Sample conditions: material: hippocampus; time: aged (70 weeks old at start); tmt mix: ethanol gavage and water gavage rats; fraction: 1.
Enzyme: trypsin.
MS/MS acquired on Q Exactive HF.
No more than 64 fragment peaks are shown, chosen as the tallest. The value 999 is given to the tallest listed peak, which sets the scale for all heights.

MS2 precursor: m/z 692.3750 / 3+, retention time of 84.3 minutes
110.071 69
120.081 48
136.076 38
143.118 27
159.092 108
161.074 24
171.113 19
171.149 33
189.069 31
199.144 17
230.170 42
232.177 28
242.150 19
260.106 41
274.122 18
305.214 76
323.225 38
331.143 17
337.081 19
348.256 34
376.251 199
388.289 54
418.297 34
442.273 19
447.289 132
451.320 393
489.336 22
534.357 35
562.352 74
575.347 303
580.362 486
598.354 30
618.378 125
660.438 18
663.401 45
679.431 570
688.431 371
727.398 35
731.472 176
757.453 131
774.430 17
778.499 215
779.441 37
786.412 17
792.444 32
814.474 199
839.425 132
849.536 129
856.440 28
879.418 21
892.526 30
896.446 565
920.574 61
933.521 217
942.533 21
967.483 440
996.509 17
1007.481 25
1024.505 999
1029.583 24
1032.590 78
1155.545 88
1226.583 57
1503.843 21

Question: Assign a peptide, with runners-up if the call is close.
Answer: (tmtpro)-AAQLC(triox)GAGMAAVVEK(tmtpro)
Estimated confidence: very likely

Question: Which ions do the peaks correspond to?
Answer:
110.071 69 none
120.081 48 none
136.076 38 none
143.118 27 internal AV-CO
159.092 108 none
161.074 24 internal GM-CO
171.113 19 internal AV
171.149 33 internal VV-CO
189.069 31 internal GM
199.144 17 internal VV
230.170 42 none
232.177 28 none
242.150 19 internal QL
260.106 41 internal AGM
274.122 18 internal MAA
305.214 76 whole tag
323.225 38 none
331.143 17 internal AGMA
337.081 19 internal C(triox)GAG
348.256 34 a1
376.251 199 b1
388.289 54 none
418.297 34 none
442.273 19 none
447.289 132 b2
451.320 393 y1
489.336 22 none
534.357 35 none
562.352 74 y2-H2O
575.347 303 b3
580.362 486 y2
598.354 30 none
618.378 125 none
660.438 18 a4
663.401 45 none
679.431 570 y3
688.431 371 b4
727.398 35 none
731.472 176 none
757.453 131 none
774.430 17 none
778.499 215 y4
779.441 37 none
786.412 17 none
792.444 32 none
814.474 199 none
839.425 132 b5
849.536 129 y5
856.440 28 none
879.418 21 b6-NH3
892.526 30 none
896.446 565 b6
920.574 61 y6
933.521 217 none
942.533 21 none
967.483 440 b7
996.509 17 a8
1007.481 25 b8-NH3
1024.505 999 b8
1029.583 24 none
1032.590 78 none
1155.545 88 b9
1226.583 57 b10
1503.843 21 none

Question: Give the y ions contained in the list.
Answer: y1, y2, y3, y4, y5 and y6.

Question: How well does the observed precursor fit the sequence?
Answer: The m/z should be 692.3755 in theory, so the error is -0.8 ppm.